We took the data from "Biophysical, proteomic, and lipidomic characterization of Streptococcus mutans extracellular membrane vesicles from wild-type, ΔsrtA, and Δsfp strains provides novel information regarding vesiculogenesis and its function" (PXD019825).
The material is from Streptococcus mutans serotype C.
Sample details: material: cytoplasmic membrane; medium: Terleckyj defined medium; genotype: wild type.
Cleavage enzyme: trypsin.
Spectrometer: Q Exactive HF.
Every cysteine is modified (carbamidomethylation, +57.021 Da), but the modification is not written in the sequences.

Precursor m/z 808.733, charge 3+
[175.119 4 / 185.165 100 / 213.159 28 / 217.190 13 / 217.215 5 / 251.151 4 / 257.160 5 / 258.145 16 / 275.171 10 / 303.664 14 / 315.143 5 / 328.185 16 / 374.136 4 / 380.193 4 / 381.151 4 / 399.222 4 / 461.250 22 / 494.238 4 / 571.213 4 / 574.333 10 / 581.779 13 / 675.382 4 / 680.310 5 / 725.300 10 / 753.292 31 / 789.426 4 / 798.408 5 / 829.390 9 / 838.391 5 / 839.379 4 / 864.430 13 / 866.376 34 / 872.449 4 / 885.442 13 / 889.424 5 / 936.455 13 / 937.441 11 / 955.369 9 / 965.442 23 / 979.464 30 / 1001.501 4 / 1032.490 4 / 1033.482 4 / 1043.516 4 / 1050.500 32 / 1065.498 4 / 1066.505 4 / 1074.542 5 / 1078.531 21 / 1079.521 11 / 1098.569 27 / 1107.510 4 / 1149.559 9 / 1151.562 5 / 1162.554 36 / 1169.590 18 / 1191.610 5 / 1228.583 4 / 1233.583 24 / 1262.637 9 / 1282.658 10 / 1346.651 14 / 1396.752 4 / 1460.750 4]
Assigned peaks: 275.171 is y2, 461.250 is y3, 574.333 is y4, 675.382 is y5, 789.426 is y6, 936.455 is y7, 1065.498 is y8, 1162.554 is y9, 581.779 is y9²⁺, 1233.583 is y10, 1346.651 is y11, 213.159 is b2, 328.185 is b3, 399.222 is b4, 965.442 is b8, 1078.531 is b9, 1191.610 is b10, 1262.637 is b11, 257.160 is y2-H2O, 258.145 is y2-NH3, 1001.501 is y8-CH4SO, 1169.590 is y10-CH4SO, 1066.505 is b18-H2O²⁺, 185.165 is a2, 251.151 is int. HL, 315.143 is int. WQ, 374.136 is int. PEM[+15.9949], 380.193 is int. EHL, 381.151 is int. NEH
Shortlist:
1) IVDAWNEHLIAPEM[+15.9949]NTLWQK (confidence 90%)
Theoretical neutral mass: 2423.1944 Da
Intensity explained: 54%
Bonds covered: 14 of 19
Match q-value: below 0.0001
Measured neutral mass: 2423.177 Da
Order taken from the database: I1-V2, W5-H8, Q19-K20